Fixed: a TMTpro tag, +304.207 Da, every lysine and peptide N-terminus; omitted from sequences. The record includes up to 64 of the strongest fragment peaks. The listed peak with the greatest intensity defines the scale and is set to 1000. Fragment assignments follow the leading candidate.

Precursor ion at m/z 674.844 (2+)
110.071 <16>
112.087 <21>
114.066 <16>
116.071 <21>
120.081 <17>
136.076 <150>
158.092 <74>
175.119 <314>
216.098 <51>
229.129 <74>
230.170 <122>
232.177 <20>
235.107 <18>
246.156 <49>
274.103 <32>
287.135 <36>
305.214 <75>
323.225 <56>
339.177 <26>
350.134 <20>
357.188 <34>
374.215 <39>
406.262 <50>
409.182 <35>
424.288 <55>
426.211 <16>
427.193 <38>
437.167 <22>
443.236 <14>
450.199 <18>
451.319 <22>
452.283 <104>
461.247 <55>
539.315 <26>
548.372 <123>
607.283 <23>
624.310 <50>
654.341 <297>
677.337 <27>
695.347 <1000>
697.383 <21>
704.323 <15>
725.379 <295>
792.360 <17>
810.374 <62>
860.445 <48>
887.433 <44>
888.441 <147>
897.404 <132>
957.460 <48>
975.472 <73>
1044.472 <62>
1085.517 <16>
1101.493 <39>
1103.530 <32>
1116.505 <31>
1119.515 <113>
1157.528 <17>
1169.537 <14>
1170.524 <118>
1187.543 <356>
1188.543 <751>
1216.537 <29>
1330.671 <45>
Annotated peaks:
- y1, 175.119
- y2, 246.156
- y3, 374.215
- y4, 461.247
- y5, 624.310
- y6, 695.347
- y7, 810.374
- y8, 897.404
- b1, 452.283
- b2, 539.315
- b3, 654.341
- b4, 725.379
- b5, 888.441
- b6, 975.472
- b7, 1103.530
- y1-NH3, 158.092
- y2-NH3, 229.129
- y3-NH3, 357.188
- y4-H2O, 443.236
- y5-NH3, 607.283
- y6-H2O, 677.337
- y7-H2O, 792.360
- b6-H2O, 957.460
- b7-H2O, 1085.517
- a1, 424.288
- a4, 697.383
- a5, 860.445
- int. SQ, 216.098
- int. AY, 235.107
- int. SDA, 274.103
- int. SQA, 287.135
- int. DAY, 350.134
- int. SDAY, 437.167
- int. AYSQ, 450.199
- imm. R-NH3, 112.087
- imm. F, 120.081
- imm. Y, 136.076
- intact tag, 305.214
Sequence: FSDAYSQAR
ID confidence: 0.99
Also possible: nothing close
Modified residues: only the fixed ones
Share of listed intensity explained: 62%
Bond coverage: 8 of 8
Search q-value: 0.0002
Protein's organism: Mus musculus
Neutral mass: 1347.673 Da

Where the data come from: Sample source (organism): Mus musculus. Recorded for this sample: strain: C57BL/6J; genotype: wild type; mixed in run: ages 6, 15, 24 and 30 months. Digestion of the proteins employed trypsin. Instrument | Orbitrap Fusion Lumos.